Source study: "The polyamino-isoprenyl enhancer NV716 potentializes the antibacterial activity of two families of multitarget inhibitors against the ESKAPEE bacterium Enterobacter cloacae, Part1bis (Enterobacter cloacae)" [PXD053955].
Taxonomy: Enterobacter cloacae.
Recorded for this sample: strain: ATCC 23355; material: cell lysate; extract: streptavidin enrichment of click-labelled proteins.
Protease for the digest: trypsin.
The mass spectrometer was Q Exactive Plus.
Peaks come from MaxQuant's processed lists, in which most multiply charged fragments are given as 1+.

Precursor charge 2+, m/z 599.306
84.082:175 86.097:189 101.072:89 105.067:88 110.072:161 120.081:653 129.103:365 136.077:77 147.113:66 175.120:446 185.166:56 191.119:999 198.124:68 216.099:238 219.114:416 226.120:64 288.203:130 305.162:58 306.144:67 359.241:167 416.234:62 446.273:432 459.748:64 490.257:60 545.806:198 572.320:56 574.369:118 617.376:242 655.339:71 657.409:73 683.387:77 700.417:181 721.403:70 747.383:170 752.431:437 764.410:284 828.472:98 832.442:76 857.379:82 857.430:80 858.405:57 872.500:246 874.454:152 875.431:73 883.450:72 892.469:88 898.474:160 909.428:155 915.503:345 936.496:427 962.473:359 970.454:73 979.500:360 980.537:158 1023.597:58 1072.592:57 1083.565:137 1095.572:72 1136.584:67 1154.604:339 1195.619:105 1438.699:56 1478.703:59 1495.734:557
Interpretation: AFSQM(ox)K(carb)SAIR
Chance of being right: 90%
Other possibilities: none in contention
Elemental formula: C50H84N16O16S; Matched intensity: 53%; Bond coverage: 8 of 9; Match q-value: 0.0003; Taxon: Enterobacter cloacae; Measured neutral mass: 1196.597 Da; Residues whose order the peaks leave open: A1-F2
Fragment annotation: 86.097 imm. L/I; 101.072 imm. Q; 120.081 imm. F; 175.120 y1+; 191.119 a2+; 216.099 int. SQ; 219.114 b2+; 288.203 y2+; 306.144 b3+; 359.241 y3+; 446.273 y4+; 490.257 y8++; 617.376 y5+; 700.417 y6-CH4SO+; 747.383 y6-NH3+; 764.410 y6+; 828.472 y7-CH4SO+; 874.454 y7-H2O+; 892.469 y7+; 915.503 y8-CH4SO+; 962.473 y8-NH3+; 979.500 y8+